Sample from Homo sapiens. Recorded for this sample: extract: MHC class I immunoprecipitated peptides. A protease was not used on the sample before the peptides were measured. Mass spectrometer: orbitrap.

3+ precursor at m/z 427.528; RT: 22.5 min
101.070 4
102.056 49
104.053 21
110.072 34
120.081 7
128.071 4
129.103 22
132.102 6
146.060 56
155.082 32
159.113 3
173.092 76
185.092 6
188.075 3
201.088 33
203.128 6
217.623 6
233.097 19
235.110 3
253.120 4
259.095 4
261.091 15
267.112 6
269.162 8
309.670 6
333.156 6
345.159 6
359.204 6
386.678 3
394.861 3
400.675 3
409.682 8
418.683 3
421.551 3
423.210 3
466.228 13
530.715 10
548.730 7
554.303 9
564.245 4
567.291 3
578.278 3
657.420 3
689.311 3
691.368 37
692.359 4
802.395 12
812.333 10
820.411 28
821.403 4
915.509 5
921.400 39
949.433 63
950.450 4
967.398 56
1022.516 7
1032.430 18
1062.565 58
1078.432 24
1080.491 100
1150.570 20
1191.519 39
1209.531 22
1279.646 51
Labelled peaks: 102.056 is E immonium, 104.053 is M immonium, 110.072 is H immonium, 132.102 is y1, 173.092 is a2, 201.088 is b2, 233.097 is internal EM-CO, 259.095 is internal EE, 261.091 is internal EM, 269.162 is y2, 423.210 is internal EHR, 466.228 is y7-H2O(2+), 554.303 is y4, 691.368 is y5, 802.395 is y6-H2O, 820.411 is y6, 1080.491 is y8, 1191.519 is y9-H2O, 1209.531 is y9
Best match: AEMEEHREHI (high)
Explained intensity: 47%; Cleavages seen: 7 of 9; Source protein: Eukaryotic translation initiation factor 4 gamma 1 (EIF4G1, Q04637); Species: Homo sapiens